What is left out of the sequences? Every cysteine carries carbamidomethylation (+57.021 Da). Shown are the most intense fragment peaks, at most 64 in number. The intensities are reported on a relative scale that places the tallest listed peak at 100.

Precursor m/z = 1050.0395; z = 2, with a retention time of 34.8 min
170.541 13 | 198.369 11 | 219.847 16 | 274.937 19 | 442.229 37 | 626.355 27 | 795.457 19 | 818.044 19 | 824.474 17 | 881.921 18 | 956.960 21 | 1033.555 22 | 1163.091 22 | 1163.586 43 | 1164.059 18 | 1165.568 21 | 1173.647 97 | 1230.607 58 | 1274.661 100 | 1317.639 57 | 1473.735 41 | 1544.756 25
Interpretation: DALAAIAGVSPVGATGNAGTTER
Assignment confidence: possible
Observed mass: 2098.064 Da
Ion assignments:
1230.607: y13
1317.639: y14
1473.735: y16
442.229: b5
626.355: b7
1544.756: y17

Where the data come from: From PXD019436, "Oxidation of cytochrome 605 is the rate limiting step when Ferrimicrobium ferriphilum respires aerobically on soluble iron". The sample originates from Ferrimicrobium acidiphilum DSM 19497. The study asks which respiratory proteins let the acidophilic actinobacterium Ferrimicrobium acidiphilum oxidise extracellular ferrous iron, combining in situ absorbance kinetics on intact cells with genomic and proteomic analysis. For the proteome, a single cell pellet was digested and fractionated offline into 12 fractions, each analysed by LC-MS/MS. Sample conditions: strain: DSM 19497; material: cells. The protease here was trypsin. Peptides were fragmented with HCD and the spectra were recorded on Orbitrap Fusion.